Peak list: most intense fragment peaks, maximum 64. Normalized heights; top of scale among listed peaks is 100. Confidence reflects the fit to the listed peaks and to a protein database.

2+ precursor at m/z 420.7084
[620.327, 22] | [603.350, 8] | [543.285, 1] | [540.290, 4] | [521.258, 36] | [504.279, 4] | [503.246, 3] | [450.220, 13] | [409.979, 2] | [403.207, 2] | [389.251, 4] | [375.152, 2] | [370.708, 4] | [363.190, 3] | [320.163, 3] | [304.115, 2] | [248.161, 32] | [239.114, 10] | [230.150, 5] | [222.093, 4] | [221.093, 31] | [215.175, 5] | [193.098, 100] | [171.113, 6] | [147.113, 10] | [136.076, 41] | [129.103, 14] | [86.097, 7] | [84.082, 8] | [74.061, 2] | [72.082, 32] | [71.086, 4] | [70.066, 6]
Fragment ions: 72.082 Imm-V, 74.061 Imm-T, 84.082 Imm-K-17, 129.103 y1-18, 136.076 Imm-Y, 147.113 y1, 171.113 int(VA), 193.098 a2, 221.093 b2, 230.150 y2-18, 248.161 y2, 304.115 int(SDT), 320.163 b3, 363.190 y3, 375.152 int(ASDT), 450.220 y4, 503.246 y5-18, 521.258 y5, 620.327 y6
Ranking:
1) GYVASDTK [99%]
Mods: none
Molecular formula: C36H57N9O14
Monoisotopic mass: 839.4025 Da
Cleavages seen: 6 of 7
Precursor neutral mass: 839.402 Da
Order taken from the database: G1-Y2

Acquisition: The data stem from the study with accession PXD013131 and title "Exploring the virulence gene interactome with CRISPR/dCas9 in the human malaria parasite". The origin of the sample is Plasmodium falciparum 3D7. Sample conditions: strain: 3D7. Cleaved with trypsin. Acquired on Q Exactive HF-X with HCD.